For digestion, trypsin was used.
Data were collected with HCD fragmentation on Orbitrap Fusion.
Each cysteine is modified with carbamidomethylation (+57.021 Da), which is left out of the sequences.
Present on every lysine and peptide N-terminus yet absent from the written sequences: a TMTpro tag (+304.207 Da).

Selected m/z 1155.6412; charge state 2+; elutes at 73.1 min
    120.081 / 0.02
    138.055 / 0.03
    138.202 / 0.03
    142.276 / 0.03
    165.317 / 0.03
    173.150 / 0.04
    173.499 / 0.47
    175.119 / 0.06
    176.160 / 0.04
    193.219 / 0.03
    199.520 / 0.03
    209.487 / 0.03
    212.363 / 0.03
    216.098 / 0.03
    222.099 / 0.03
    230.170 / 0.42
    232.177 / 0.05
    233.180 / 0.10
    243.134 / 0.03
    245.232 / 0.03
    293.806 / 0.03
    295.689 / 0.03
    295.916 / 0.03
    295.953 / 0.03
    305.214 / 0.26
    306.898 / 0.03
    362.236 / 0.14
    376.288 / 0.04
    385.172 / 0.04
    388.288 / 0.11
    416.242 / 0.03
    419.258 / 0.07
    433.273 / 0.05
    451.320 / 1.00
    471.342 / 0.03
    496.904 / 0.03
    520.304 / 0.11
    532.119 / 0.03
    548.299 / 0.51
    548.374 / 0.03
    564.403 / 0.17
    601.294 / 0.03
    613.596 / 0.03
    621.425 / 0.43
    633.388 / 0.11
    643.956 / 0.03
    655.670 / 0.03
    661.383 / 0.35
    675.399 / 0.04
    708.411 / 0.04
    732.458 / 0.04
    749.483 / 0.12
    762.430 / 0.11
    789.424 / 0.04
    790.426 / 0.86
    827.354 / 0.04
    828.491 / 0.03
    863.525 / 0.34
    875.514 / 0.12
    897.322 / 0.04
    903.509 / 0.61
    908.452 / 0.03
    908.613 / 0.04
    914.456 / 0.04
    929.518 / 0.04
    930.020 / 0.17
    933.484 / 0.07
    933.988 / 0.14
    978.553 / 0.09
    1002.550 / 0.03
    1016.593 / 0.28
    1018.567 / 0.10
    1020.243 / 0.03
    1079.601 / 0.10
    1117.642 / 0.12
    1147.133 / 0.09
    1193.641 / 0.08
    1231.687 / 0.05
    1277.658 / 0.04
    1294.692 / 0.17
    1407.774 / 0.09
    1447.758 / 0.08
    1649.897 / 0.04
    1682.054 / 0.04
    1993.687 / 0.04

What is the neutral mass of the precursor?
That works out to 2309.268 Da: (m/z − 1.00728) × 2.

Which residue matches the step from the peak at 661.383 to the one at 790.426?
The residue matching the gap of 129.043 is glutamate (E), residue mass 129.043.

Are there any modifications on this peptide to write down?
No modifications to list.

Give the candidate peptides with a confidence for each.
GGEIEILTNTDNQGIK, 99%

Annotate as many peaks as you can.
y1	451.320
y2	564.403
y3	621.425
y4	749.483
y5	863.525
y6	978.553
y7	1079.601
y8	1193.641
y9	1294.692
y10	1407.774
y12	1649.897
b1	362.236
b2	419.258
b3	548.299
b4	661.383
b5	790.426
b6	903.509
b7	1016.593
b8	1117.642
b9	1231.687
b11	1447.758
y4-17	732.458
y9-17	1277.658
a3	520.304
a4	633.388
a5	762.430
a6	875.514
p-17^2	1147.133
internal TN	216.098
internal EI	243.134
cleaved tag	305.214

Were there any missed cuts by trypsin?
Missed sites: 0.

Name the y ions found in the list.
y1, y2, y3, y4, y5, y6, y7, y8, y9, y10 and y12.

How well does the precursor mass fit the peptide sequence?
The m/z should be 1155.6435 in theory, so the error is -2.0 ppm.